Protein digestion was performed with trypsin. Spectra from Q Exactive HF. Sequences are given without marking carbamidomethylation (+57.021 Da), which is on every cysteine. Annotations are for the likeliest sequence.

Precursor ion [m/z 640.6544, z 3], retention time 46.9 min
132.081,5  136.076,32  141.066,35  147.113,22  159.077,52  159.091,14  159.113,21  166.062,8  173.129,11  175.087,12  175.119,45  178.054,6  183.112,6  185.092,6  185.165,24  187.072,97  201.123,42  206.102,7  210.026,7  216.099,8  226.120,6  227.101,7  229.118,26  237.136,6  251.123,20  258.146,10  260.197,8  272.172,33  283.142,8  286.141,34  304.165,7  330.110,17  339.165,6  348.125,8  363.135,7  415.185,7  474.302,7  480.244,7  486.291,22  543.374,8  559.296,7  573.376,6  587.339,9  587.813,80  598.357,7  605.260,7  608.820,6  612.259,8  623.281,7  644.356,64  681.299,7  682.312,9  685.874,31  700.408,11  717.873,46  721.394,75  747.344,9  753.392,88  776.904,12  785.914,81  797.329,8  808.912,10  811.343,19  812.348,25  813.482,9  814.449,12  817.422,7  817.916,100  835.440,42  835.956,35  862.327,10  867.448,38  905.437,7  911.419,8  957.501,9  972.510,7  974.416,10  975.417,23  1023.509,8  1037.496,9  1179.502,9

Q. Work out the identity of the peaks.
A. 175.119 is y1 +R | 543.374 is y4 +LRV | 587.813 is y10^2 | 644.356 is y11^2 +L | 717.873 is y12^2 +M(ox) | 753.392 is y13^2 +A | 817.916 is y14^2 +Q(deam) | 867.448 is y15^2 +V | 187.072 is b2 +GE | 286.141 is b3 +V | 415.185 is b4 +Q(deam) | 972.510 is y8-NH3 | 685.874 is y12-CH4SO^2 | 721.394 is y13-CH4SO^2 | 785.914 is y14-CH4SO^2 | 808.912 is y14-H2O^2 | 159.077 is a2 | 258.146 is a3 | 201.123 is internal EV-CO | 216.099 is internal QS | 229.118 is internal EV | 348.125 is internal Q(deam)AM(ox)

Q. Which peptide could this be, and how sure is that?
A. GEVQ(deam)AM(ox)LGQSTEELRVR, 99%

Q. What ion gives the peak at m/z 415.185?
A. The peak at m/z 415.185 comes from b4, that is, the first 4 residues (GEVQ), charge 1+.

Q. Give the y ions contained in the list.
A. y1, y4, y10, y11, y12, y13, y14 and y15.